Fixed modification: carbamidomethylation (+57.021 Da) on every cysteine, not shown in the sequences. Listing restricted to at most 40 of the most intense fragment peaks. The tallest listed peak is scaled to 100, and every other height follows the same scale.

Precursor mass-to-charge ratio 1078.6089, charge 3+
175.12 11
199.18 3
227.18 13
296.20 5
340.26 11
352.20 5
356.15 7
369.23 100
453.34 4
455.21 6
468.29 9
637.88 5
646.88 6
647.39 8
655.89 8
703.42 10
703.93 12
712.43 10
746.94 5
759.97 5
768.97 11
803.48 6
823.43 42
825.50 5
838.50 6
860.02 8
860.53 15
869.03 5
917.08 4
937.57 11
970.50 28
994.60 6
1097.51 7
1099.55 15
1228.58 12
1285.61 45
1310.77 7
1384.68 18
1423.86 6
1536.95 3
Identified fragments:
175.12: y1
199.18: a2
227.18: b2
340.26: b3
352.20: y3-NH3
356.15: internal-PEE
369.23: y3
453.34: b4
455.21: internal-PEEV
468.29: y4
646.88: b13-H2O++
647.39: b13-H2O++ 13C
655.89: b13++
703.42: b14-H2O++
703.93: b14-H2O++ 13C
712.43: b14++
759.97: b15-H2O++
768.97: b15++
823.43: y7
838.50: b8
860.02: b17-H2O++
860.53: b17-NH3++
869.03: b17++
937.57: b9
970.50: y8
994.60: b10
1099.55: y9
1228.58: y10
1285.61: y11
1310.77: b13
1384.68: y12
1423.86: b14
1536.95: b15
Best hit: ILLLGEAQVGKTSLILSLVGEEFPEEVPPR, very strong
PTMs: none | Molecular formula: C148H245N35O45 | Calculated mass: 3232.7959 Da | Mass error: +2.8 ppm | Intensity explained: 93% | Protein match: Mitochondrial Rho GTPase 2 (RHOT2, Q8IXI1) | Taxon: Homo sapiens

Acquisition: Species: Homo sapiens. enzyme=trypsin. Note that fragmentation was by HCD.